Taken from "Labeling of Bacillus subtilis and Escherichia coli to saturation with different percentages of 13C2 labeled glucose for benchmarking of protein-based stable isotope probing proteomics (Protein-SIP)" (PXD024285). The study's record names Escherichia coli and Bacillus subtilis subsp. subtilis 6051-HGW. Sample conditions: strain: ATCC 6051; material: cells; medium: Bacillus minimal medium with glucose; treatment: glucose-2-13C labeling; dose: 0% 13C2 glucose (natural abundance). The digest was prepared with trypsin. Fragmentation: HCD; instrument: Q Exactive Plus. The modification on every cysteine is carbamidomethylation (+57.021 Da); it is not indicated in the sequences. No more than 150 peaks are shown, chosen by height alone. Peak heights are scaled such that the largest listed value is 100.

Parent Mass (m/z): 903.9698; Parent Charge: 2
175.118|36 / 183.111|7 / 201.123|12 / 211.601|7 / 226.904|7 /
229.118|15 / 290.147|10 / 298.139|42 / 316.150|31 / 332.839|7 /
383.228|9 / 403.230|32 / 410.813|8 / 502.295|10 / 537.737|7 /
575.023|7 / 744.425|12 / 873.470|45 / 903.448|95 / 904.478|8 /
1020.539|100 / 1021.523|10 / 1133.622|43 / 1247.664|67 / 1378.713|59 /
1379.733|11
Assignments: y1+ = 175.118; a2+ = 201.123; b2+ = 229.118; y2+ = 290.147; b3-H2O+ = 298.139; b3+ = 316.150; y3+ = 403.230; y4+ = 502.295; y6+ = 744.425; y7+ = 873.470; y8+ = 1020.539; y9+ = 1133.622; y10+ = 1247.664; y11+ = 1378.713
Potential peptides:
* LDSLMNLFEELVIDR, probability 99%
Modifications: none
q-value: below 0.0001